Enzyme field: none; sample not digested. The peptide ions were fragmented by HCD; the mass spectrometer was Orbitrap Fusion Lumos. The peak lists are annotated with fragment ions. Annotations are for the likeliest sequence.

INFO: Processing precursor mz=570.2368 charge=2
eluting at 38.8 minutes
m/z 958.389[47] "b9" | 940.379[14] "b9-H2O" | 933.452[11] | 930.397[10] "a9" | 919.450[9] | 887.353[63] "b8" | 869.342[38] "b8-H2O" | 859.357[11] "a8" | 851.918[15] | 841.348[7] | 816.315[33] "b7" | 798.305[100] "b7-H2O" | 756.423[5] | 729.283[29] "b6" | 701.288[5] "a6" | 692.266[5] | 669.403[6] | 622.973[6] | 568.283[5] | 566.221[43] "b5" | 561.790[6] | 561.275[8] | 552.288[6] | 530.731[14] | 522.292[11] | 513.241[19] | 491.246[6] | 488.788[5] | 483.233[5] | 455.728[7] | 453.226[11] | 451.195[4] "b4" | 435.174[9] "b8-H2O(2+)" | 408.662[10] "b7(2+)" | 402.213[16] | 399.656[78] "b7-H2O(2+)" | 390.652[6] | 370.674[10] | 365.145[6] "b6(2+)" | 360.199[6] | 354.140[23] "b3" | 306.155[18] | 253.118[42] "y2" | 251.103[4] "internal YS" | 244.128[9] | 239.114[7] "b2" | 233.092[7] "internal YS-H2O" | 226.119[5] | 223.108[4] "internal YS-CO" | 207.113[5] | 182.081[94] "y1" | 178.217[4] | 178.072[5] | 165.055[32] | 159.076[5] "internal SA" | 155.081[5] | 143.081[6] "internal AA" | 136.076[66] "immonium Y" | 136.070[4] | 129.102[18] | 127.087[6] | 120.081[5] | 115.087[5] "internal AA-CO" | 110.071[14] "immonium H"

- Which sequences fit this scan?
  {"HTDPDYSAAY": 0.99}

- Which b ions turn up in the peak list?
  b2, b3, b4, b5, b6, b7, b8 and b9.

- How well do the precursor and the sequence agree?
  We calculate m/z 570.2356, so the error is +2.0 ppm.